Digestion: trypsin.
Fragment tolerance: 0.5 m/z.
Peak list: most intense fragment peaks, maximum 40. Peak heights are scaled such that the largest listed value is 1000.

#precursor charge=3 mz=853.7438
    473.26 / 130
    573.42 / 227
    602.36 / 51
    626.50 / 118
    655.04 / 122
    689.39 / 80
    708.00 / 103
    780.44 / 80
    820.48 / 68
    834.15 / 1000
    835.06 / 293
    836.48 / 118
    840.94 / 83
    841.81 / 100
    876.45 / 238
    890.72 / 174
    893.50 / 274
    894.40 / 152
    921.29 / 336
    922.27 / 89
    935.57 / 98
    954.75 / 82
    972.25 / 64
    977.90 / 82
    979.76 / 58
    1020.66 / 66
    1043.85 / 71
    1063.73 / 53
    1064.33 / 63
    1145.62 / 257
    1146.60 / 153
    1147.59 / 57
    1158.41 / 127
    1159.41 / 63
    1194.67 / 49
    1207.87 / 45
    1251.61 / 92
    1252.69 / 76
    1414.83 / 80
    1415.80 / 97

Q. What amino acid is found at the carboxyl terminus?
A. Lysine, written K.

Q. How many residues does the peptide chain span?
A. Residue count: 21.

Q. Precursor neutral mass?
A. From (m/z − 1.00728) × 3 we get 2558.210 Da.

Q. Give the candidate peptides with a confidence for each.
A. FNLNQYLPNFYPLDMSEPQTK
Estimated confidence: confident

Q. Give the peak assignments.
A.
ion	m/z
y4	473.26
y10^2	573.42
y5	602.36
b10^2	626.50
y11^2	655.04
y6	689.39
b11^2	708.00
b6	780.44
y7	820.48
y14^2	834.15
b7-NH3	876.45
y15^2	890.72
b7	893.50
b7 isotope	894.40
y8	935.57
y16^2	972.25
b16^2	979.76
y10	1145.62
y10 isotope	1146.60
b10	1251.61
b10 isotope	1252.69
b11	1414.83

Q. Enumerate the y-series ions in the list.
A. y4, y5, y6, y7, y8, y10, y11, y14, y15 and y16.

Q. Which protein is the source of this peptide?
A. Protocadherin Fat 1 (FAT1, Q14517, Homo sapiens), residues 4484 to 4504.